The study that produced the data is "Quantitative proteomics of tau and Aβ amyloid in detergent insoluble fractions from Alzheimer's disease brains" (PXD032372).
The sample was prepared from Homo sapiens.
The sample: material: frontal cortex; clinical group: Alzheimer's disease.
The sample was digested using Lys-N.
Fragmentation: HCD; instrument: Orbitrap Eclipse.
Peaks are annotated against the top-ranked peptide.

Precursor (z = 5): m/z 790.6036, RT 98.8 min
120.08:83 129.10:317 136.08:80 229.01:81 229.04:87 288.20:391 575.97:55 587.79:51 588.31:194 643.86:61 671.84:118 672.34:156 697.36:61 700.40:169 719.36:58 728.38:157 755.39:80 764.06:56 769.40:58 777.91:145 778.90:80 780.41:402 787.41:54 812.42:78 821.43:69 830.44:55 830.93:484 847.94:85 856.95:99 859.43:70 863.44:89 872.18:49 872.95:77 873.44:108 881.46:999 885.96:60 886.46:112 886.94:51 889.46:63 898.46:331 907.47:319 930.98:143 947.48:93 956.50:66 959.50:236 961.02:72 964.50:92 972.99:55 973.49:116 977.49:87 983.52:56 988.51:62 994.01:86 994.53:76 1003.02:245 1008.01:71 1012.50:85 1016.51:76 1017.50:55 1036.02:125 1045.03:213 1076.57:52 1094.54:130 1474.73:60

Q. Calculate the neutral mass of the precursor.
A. Mass (neutral) 3947.982 Da, computed as (m/z − 1.00728) × 5.

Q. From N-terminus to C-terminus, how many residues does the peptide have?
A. A total of 36 residues.

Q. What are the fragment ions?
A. 120.08 imm F | 136.08 imm Y | 288.20 y(2) | 588.31 y(5) | 643.86 y(11)²⁺ | 671.84 b(12)²⁺ | 672.34 b(12)²⁺ iso1 | 700.40 y(12)²⁺ | 719.36 b(13)-H2O²⁺ | 728.38 b(13)²⁺ | 769.40 b(14)-NH3²⁺ | 777.91 b(14)²⁺ | 780.41 y(13)²⁺ | 812.42 y(7)-NH3 | 821.43 b(15)²⁺ | 830.93 y(14)²⁺ | 847.94 b(16)-H2O²⁺ | 856.95 b(16)²⁺ | 872.95 y(15)-NH3²⁺ | 881.46 y(15)²⁺ | 886.46 y(8) | 898.46 b(17)-H2O²⁺ | 907.47 b(17)²⁺ | 930.98 y(16)²⁺ | 959.50 y(17)²⁺ | 972.99 b(18)²⁺ | 973.49 b(18)²⁺ iso1 | 977.49 b(9) | 983.52 y(9) | 994.01 y(18)-H2O²⁺ | 1003.02 y(18)²⁺ | 1016.51 b(19)²⁺ | 1036.02 b(20)-H2O²⁺ | 1045.03 b(20)²⁺ | 1094.54 b(21)²⁺ | 1474.73 b(27)-H2O²⁺

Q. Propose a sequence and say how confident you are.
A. KLTTPTYGDLN(deam)HLVSATMSGVTTC(cam)LRFPGQLNADLR, 90%

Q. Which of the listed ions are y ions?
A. y2, y5, y8, y9, y11, y12, y13, y14, y15, y16, y17 and y18.

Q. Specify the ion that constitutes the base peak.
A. m/z 881.46 is identified as y(15)²⁺, representing the last 15 residues (TTCLRFPGQLNADLR), charge 2+.